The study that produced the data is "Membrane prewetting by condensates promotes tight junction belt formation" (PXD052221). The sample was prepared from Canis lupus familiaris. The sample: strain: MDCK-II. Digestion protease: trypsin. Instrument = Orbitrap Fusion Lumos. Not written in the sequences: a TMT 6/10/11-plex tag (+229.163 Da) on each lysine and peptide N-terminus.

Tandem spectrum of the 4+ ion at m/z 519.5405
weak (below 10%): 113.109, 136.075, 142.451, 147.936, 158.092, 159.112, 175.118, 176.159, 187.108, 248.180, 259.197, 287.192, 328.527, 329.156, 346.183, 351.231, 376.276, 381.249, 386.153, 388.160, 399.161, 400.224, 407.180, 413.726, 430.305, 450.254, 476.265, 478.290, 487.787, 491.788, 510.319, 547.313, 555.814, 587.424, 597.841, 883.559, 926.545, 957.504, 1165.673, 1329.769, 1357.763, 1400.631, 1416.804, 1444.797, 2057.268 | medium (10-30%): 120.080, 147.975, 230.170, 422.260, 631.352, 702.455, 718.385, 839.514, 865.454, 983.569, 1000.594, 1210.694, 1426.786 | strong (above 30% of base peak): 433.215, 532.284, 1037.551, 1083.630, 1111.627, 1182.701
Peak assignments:
175.118  y1 +R
346.183  y3 +NG
433.215  y4 +S
532.284  y5 +V
631.352  y6 +V
718.385  y7 +S
865.454  y8 +F
587.424  b1 +K
702.455  b2 +D
839.514  b3 +H
926.545  b4 +S
983.569  b5 +G
328.527  b5^3+
1111.627  b6 +Q
1210.694  b7 +V
1357.763  b8 +F
1444.797  b9 +S
158.092  y1-NH3
329.156  y3-NH3
547.313  b6-H2O^2+
1426.786  b9-H2O
1083.630  a6
1182.701  a7
1329.769  a8
1416.804  a9
159.112  internal SV-CO
187.108  internal SV
120.080  imm. F
230.170  whole tag
Likeliest peptide: KDHSGQVFSVVSNGR (0.99)
Monoisotopic mass: 2074.1325 Da; Intensity explained: 67%; Precursor neutral mass: 2074.133 Da; Stretches of unproven order: N13-G14